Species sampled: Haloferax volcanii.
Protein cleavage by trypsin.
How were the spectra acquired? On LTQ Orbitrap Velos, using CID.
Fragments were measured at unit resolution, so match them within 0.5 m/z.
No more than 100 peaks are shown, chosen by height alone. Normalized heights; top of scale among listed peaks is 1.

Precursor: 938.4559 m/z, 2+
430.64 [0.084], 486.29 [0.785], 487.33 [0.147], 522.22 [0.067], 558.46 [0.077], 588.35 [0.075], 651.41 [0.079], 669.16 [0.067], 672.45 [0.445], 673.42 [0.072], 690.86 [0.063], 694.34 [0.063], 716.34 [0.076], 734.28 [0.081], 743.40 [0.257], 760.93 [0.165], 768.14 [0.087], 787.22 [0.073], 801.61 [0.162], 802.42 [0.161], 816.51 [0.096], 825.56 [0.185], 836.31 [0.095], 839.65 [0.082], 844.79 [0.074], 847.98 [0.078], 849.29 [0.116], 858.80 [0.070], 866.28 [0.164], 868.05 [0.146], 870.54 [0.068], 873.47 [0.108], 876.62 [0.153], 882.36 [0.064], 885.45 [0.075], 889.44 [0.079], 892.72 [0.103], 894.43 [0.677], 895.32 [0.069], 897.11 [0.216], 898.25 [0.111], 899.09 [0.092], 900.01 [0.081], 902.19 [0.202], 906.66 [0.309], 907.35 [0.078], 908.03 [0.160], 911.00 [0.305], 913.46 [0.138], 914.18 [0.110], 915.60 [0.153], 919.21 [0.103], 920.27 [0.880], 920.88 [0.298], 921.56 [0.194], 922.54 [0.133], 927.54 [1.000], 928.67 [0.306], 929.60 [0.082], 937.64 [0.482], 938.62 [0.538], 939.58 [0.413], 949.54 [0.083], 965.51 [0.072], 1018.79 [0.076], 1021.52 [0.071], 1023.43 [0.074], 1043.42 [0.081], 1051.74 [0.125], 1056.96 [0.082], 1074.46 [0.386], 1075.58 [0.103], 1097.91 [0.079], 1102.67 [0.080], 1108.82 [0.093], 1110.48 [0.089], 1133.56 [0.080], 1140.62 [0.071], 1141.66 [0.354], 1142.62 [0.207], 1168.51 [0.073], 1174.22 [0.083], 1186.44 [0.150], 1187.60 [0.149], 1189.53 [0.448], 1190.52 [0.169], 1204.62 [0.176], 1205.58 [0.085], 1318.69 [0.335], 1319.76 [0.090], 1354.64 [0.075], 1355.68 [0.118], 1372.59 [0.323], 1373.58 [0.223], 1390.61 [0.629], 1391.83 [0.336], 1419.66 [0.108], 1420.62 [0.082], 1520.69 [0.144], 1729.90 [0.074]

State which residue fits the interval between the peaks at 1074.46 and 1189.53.
The gap is 115.07, which matches aspartate (D), residue mass 115.03.

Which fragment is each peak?
486.29 y4, 487.33 y4 13C, 558.46 b5, 672.45 y5, 673.42 y5 13C, 743.40 y6, 760.93 y13^2, 802.42 b7, 825.56 y14^2, 927.54 y8, 928.67 y8 13C, 949.54 b8, 1074.46 y9, 1075.58 y9 13C, 1133.56 b10, 1186.44 b11-18, 1189.53 y10, 1190.52 y10 13C, 1204.62 b11, 1205.58 b11 13C, 1318.69 y11, 1319.76 y11 13C, 1372.59 b12-18, 1373.58 b12-18 13C, 1390.61 b12, 1419.66 y12, 1420.62 y12 13C, 1520.69 y13, 1729.90 b15

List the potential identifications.
LLETTEDM(+15.99)PSAWPIEK
Confidence: confident

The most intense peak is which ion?
Identity of m/z 927.54: y8 - the last 8 residues (PSAWPIEK), charge 1+.

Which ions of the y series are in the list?
y4, y5, y6, y8, y9, y10, y11, y12, y13 and y14.

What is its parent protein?
CRISPR-associated protein Cas8b (cas8b, D4GQN5), residues 658 to 673 (other genes whose proteins hold it: 1).

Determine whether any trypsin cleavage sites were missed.
No, none.